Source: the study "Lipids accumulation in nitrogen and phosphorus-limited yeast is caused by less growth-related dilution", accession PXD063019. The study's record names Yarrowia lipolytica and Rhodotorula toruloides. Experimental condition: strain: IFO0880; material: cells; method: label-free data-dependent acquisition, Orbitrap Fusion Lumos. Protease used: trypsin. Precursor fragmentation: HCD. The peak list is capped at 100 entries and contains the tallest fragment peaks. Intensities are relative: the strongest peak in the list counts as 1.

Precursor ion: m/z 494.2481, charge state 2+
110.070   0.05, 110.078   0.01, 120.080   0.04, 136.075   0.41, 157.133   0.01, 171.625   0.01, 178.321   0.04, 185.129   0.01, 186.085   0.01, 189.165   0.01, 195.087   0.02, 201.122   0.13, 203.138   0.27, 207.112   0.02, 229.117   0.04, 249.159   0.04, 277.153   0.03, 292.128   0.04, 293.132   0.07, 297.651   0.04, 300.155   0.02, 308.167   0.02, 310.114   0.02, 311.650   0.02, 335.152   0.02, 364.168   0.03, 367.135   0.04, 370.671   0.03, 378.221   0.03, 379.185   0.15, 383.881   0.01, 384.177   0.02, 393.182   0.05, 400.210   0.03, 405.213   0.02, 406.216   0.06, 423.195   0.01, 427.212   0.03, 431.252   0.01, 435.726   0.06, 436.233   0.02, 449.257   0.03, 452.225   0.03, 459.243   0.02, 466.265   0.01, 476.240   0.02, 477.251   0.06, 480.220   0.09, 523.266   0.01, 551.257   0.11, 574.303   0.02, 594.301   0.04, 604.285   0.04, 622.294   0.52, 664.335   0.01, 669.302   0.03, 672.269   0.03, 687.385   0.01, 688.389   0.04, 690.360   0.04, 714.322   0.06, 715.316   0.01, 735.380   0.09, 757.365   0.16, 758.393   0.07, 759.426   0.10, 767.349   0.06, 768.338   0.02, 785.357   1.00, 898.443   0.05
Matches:
- GDHGLAAYLA: 0.99
Formula: C44H66N12O14 | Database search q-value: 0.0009 | Protein's organism: Rhodotorula toruloides | Peptide ends: one end was not made by the enzyme
Matched peaks: 110.070 (immonium H), 136.075 (immonium Y), 185.129 (y2-H2O), 195.087 (int HG), 203.138 (y2), 249.159 (int YL-CO), 277.153 (int YL), 310.114 (b3), 311.650 (b7 2+), 367.135 (b4), 384.177 (b8-H2O 2+), 393.182 (b8 2+), 452.225 (a5), 480.220 (b5), 523.266 (a6), 551.257 (b6), 594.301 (a7), 604.285 (b7-H2O), 622.294 (b7), 757.365 (a8), 767.349 (b8-H2O), 785.357 (b8), 898.443 (b9)